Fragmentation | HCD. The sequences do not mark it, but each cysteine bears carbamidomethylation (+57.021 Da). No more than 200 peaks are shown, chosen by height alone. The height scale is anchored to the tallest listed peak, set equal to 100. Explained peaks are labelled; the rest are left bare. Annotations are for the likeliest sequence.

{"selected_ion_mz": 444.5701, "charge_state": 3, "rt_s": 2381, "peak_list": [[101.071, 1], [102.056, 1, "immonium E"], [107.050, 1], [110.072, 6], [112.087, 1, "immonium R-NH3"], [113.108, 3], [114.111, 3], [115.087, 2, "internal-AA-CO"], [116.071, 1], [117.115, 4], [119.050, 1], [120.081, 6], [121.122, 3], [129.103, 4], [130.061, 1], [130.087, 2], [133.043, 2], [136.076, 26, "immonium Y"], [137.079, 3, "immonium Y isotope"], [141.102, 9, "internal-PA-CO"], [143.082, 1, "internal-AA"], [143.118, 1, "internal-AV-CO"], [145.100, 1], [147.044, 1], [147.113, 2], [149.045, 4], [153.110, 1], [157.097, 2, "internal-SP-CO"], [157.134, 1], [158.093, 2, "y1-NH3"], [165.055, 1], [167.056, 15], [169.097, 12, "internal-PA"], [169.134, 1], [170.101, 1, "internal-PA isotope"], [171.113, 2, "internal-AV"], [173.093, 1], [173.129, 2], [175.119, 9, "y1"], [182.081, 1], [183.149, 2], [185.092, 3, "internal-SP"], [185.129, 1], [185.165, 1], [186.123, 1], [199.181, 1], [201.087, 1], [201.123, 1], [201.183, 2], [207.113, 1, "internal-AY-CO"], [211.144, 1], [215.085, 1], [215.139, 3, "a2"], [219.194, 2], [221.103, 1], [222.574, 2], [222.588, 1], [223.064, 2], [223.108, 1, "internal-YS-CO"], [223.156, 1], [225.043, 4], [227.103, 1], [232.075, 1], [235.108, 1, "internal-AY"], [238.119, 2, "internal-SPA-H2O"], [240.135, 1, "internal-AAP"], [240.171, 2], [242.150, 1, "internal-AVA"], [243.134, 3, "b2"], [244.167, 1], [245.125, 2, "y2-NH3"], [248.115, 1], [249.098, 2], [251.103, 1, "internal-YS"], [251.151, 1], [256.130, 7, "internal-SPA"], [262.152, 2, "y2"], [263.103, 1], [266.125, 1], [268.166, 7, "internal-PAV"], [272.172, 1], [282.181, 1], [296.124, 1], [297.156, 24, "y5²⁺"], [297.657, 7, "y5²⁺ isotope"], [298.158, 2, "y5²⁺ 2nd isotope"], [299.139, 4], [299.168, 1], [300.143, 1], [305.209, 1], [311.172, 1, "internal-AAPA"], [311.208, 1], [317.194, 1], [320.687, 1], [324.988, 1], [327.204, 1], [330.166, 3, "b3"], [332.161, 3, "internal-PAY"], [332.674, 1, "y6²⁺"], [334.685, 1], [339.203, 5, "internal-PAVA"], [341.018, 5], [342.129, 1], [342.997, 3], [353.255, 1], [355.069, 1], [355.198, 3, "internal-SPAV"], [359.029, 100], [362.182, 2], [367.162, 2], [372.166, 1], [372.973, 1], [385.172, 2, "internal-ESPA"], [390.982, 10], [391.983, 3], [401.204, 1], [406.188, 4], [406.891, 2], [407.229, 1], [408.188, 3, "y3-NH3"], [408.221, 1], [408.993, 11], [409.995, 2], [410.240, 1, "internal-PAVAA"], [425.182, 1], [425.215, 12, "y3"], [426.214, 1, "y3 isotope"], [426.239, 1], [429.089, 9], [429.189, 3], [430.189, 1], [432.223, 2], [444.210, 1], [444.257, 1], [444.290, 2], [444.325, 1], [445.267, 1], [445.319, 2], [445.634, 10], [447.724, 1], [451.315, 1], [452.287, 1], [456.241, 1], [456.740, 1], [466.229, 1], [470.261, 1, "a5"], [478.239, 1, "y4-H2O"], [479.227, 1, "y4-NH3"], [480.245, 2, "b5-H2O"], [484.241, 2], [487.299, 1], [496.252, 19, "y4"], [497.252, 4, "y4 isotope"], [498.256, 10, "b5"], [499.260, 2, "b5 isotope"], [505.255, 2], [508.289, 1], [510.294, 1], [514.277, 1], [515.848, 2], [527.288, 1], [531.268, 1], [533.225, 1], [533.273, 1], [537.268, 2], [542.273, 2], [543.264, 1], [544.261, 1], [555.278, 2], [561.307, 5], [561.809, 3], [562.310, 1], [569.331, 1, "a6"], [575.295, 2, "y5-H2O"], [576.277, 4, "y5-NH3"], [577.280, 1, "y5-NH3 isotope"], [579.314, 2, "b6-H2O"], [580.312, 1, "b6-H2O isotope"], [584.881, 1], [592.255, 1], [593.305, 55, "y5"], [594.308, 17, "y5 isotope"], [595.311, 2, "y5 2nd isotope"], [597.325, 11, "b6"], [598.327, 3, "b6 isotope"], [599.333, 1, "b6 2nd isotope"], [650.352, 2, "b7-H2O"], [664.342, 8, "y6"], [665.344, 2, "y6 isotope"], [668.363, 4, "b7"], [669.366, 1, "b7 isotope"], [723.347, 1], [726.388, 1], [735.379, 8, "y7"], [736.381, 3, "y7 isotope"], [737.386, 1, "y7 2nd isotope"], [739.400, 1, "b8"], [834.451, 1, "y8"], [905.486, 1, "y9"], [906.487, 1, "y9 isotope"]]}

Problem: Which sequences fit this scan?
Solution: {"IESPAVAAPAYSR": "99%"}

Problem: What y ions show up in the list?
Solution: y1, y2, y3, y4, y5, y6, y7, y8 and y9.

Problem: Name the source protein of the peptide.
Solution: Heat shock protein beta-1 (HSPB1, P04792), residues 63 to 75.

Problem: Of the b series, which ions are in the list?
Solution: b2, b3, b5, b6, b7 and b8.

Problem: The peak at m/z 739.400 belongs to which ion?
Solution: The identity of the m/z 739.400 peak is b8: the first 8 residues (IESPAVAA), charge 1+.